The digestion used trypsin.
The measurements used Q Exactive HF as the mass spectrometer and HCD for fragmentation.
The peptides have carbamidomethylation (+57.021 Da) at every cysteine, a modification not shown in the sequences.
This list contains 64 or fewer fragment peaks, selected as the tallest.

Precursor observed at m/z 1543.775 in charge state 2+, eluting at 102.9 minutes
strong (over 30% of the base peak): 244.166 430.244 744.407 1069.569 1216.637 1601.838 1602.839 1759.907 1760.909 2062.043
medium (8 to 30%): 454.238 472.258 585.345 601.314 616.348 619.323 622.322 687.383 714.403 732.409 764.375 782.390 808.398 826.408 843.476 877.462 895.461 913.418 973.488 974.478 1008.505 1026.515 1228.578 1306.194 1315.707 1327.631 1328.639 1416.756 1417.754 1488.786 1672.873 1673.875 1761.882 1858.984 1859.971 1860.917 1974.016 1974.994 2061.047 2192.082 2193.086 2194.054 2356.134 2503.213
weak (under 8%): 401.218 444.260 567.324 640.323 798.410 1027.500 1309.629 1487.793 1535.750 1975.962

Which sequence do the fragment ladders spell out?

Precursor (2+) at m/z 1543.775: neutral mass 3085.535 Da.

y ions in order from the C-terminus, measured from water plus a proton (19.018):
y2 244.166: +225.148 = a gap consistent with K + P
y3 430.244: +186.078 = W
y5 616.348: +186.104 = a gap consistent with S + V
y6 687.383: +71.035 = A
y7 744.407: +57.024 = G
y8 843.476: +99.069 = V
y10 1069.569: +226.093 = a gap consistent with E + P
y11 1216.637: +147.068 = F
y12 1315.707: +99.070 = V
y13 1416.756: +101.049 = T
y14 1487.793: +71.037 = A
y? 1601.838: +114.045 = perhaps N, or G + G
y? 1672.873: +71.035 = A
y? 1759.907: +87.034 = S
y? 1858.984: +99.077 = V
y? 1974.016: +115.032 = D
y? 2061.047: +87.031 = S
y? 2192.082: +131.035 = M
Last y ion to whole peptide (MH+): 894.46 = a gap, left open

For the b series, read from the N-terminus and start from a proton (1.007):
b? 472.258: +471.251 = a gap, left open
b? 585.345: +113.087 = L/I
b? 732.409: +147.064 = F
b? 1026.515: +294.106 = a gap consistent with F + M(+15.99), or M + Y
b? 1228.578: +202.063 = a gap consistent with A + M, or D + S
b? 1327.631: +99.053 = V

The complement of y 2192.082 lies 163.06 from b 732.409: Y

These steps get as far as {471.251}LFYMSDVSA{114.045}ATVF{226.093}VGA{186.104}W{225.148}, leaving the gaps open. Each L may be isoleucine.

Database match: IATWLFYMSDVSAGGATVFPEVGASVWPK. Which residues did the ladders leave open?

- IATW: calculated 471.248, observed 471.251
- GG: calculated 114.043, observed 114.045
- PE: calculated 226.095, observed 226.093
- SV: calculated 186.100, observed 186.104
- PK: calculated 225.148, observed 225.148
Its calculated mass is 3085.526 Da, and the precursor gives 3085.535.

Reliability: confident, 99%
Peak identities: y2 at 244.17 | int TWL at 401.22 | y3 at 430.24 | a4 at 444.26 | b4 at 472.26 | b5-H2O at 567.32 | b5 at 585.35 | y5 at 616.35 | y6 at 687.38 | b6-H2O at 714.40 | b6 at 732.41 | y7 at 744.41 | y8 at 843.48 | b7-H2O at 877.46 | b8-H2O at 1008.51 | b8 at 1026.52 | y10 at 1069.57 | y11 at 1216.64 | b10 at 1228.58 | b11-H2O at 1309.63 | y12 at 1315.71 | b11 at 1327.63 | b11 13C at 1328.64 | y13 at 1416.76 | y13 13C at 1417.75 | y14 at 1487.79 | y14 13C at 1488.79 | y16 at 1601.84 | y16 13C at 1602.84 | y17 at 1672.87 | y17 13C at 1673.88 | y18 at 1759.91 | y18 13C at 1760.91 | y19 at 1858.98 | y20 at 1974.02 | y21 at 2061.05 | y22 at 2192.08 | y22 13C at 2193.09